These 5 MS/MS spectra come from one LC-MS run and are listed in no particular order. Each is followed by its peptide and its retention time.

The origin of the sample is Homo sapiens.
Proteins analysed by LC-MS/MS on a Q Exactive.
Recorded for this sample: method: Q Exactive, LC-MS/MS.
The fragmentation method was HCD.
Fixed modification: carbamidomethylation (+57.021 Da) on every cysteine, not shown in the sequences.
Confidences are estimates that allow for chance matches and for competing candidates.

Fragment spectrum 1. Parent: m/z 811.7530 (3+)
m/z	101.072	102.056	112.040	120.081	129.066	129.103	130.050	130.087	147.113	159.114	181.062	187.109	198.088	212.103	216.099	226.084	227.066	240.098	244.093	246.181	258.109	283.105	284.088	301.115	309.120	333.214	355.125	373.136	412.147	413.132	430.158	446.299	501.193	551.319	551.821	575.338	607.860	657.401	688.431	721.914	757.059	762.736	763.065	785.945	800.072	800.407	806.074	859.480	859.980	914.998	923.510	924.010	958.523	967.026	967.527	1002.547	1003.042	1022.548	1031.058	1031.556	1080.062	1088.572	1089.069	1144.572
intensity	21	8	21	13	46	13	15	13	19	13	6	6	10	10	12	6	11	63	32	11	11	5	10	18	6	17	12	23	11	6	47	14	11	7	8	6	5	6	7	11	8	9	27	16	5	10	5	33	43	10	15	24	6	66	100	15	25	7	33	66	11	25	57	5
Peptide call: [Acetyl]-SQDGASQFQEVIRQELELSVK (99%)
Fragment annotation: 101.072: Q immonium | 102.056: a1 | 120.081: F immonium | 129.066: internal GA | 129.103: y1-H2O | 130.050: b1 | 130.087: y1-NH3 | 147.113: y1 | 159.114: internal SV-CO | 187.109: internal SV | 198.088: internal SQ-H2O | 216.099: internal SQ | 240.098: b2-H2O | 244.093: internal QD | 246.181: y2 | 258.109: b2 | 301.115: internal QDG | 333.214: y3 | 355.125: b3-H2O | 373.136: b3 | 412.147: b4-H2O | 413.132: b4-NH3 | 430.158: b4 | 446.299: y4 | 501.193: b5 | 551.319: y9++ | 551.821: y9++ iso1 | 575.338: y5 | 607.860: y10++ | 657.401: y11++ | 688.431: y6 | 721.914: y12++ | 785.945: y13++ | 806.074: precursor-NH3+++ | 859.480: y14++ | 859.980: y14++ iso1 | 914.998: y15-NH3++ | 923.510: y15++ | 924.010: y15++ iso1 | 967.026: y16++ | 967.527: y16++ iso1 | 1002.547: y17++ | 1003.042: y17++ iso1 | 1022.548: y18-NH3++ | 1031.058: y18++ | 1031.556: y18++ iso1 | 1080.062: y19-NH3++ | 1088.572: y19++ | 1089.069: y19++ iso1
Retention time: 208.9 min

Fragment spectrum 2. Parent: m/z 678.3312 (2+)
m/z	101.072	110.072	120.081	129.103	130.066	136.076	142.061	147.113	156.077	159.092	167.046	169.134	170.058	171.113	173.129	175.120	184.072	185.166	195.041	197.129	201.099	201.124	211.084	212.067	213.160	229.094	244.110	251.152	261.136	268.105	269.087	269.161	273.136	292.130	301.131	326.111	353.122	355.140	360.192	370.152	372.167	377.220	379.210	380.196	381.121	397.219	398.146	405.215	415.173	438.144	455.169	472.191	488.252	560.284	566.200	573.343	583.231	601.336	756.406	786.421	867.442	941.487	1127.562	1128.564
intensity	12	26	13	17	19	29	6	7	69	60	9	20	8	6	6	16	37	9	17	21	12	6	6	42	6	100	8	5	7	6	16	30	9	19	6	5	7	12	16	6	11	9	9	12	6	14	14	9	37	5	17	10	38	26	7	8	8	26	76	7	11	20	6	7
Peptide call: NNWGQPVYQLH (99%)
Fragment annotation: 101.072: Q immonium | 110.072: H immonium | 136.076: Y immonium | 156.077: y1 | 159.092: W immonium | 169.134: internal PV-CO | 197.129: internal PV | 201.099: a2 | 211.084: b2-H2O | 212.067: b2-NH3 | 229.094: b2 | 244.110: internal WG | 251.152: y2-H2O | 269.161: y2 | 273.136: internal NW-CO | 292.130: internal YQ | 301.131: internal NW | 360.192: internal PVY | 372.167: internal WGQ | 379.210: y3-H2O | 380.196: y3-NH3 | 397.219: y3 | 398.146: b3-NH3 | 405.215: internal YQL | 415.173: b3 | 455.169: b4-NH3 | 472.191: b4 | 488.252: internal QPVY | 560.284: y4 | 583.231: b5-NH3 | 601.336: internal PVYQL | 756.406: y6 | 867.442: y7-NH3 | 941.487: y8 | 1127.562: y9 | 1128.564: y9 iso1
Retention time: 94.8 min

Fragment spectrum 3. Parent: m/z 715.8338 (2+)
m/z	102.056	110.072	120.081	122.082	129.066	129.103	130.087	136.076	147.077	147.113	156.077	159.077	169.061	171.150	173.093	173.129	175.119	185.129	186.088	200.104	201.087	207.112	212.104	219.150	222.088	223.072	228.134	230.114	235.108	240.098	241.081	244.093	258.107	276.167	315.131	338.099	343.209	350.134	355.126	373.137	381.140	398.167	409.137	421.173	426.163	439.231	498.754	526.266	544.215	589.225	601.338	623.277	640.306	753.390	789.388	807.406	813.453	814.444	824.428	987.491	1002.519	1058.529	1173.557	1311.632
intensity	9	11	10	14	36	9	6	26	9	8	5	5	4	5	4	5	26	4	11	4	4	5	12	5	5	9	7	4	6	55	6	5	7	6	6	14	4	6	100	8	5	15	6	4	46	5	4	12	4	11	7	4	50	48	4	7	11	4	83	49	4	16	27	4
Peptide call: EQDAYAINSYTR (99%)
Fragment annotation: 102.056: a1 | 136.076: Y immonium | 175.119: y1 | 185.129: internal AI | 207.112: internal AY-CO | 228.134: internal IN | 230.114: a2 | 235.108: internal AY | 240.098: b2-H2O | 241.081: b2-NH3 | 244.093: internal QD | 258.107: b2 | 276.167: y2 | 315.131: internal QDA | 350.134: internal DAY | 355.126: b3-H2O | 373.137: b3 | 421.173: internal DAYA | 426.163: b4-H2O | 439.231: y3 | 526.266: y4 | 589.225: b5-H2O | 623.277: y5-NH3 | 640.306: y5 | 753.390: y6 | 807.406: y7-NH3 | 824.428: y7 | 987.491: y8 | 1058.529: y9 | 1173.557: y10
Retention time: 64.1 min

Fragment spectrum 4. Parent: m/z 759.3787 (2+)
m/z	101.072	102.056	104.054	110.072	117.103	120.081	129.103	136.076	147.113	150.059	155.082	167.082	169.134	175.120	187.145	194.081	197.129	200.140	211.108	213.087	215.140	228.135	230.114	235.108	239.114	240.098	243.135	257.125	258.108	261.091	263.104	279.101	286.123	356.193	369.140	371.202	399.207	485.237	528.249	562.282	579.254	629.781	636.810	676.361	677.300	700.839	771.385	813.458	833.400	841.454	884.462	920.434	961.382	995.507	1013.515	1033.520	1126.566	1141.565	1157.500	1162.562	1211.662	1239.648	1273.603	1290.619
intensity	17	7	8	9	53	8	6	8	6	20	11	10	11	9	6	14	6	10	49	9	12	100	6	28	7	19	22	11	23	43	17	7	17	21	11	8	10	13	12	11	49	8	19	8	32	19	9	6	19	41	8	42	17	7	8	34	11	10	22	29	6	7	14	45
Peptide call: VQQELSRPGMLEM (99%)
Fragment annotation: 101.072: Q immonium | 102.056: E immonium | 104.054: M immonium | 150.059: y1 | 155.082: internal PG | 200.140: a2 | 211.108: b2-NH3 | 215.140: internal EL-CO | 228.135: b2 | 230.114: internal QE-CO | 240.098: internal QE-H2O | 243.135: internal EL | 257.125: internal QQ | 258.108: internal QE | 261.091: y2-H2O | 279.101: y2 | 286.123: internal PGM | 356.193: b3 | 399.207: internal PGML | 485.237: b4 | 528.249: internal PGMLE | 636.810: y11-H2O++ | 677.300: y6 | 700.839: y12-H2O++ | 813.458: a7 | 833.400: y7 | 841.454: b7 | 920.434: y8 | 1033.520: y9 | 1126.566: b10 | 1162.562: y10 | 1211.662: a11 | 1239.648: b11 | 1273.603: y11-NH3 | 1290.619: y11
Retention time: 106.9 min

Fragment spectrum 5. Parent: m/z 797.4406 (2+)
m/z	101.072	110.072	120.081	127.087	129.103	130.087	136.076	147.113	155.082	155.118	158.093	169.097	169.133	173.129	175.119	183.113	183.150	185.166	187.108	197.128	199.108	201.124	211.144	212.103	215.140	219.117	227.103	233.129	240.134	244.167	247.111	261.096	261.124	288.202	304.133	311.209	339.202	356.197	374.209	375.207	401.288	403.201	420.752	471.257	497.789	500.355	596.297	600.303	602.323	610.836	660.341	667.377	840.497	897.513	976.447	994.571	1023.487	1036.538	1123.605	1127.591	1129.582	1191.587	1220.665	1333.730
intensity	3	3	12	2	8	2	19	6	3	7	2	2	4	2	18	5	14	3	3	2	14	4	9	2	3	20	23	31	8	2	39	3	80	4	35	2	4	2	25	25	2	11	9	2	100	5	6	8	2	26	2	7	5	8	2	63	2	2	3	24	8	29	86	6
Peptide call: YPIPEPGPNEVLLR (99%)
Fragment annotation: 127.087: internal PG-CO | 136.076: Y immonium | 155.082: internal PG | 158.093: y1-NH3 | 175.119: y1 | 183.150: internal PI-CO | 199.108: internal PE-CO | 211.144: internal PI | 212.103: internal PN | 227.103: internal PE | 233.129: a2 | 261.124: b2 | 288.202: y2 | 356.197: b3-H2O | 374.209: b3 | 401.288: y3 | 420.752: y7++ | 471.257: b4 | 497.789: y9++ | 500.355: y4 | 600.303: b5 | 602.323: y11-NH3++ | 610.836: y11++ | 667.377: y12++ | 840.497: y7 | 897.513: y8 | 994.571: y9 | 1123.605: y10 | 1220.665: y11
Retention time: 154.2 min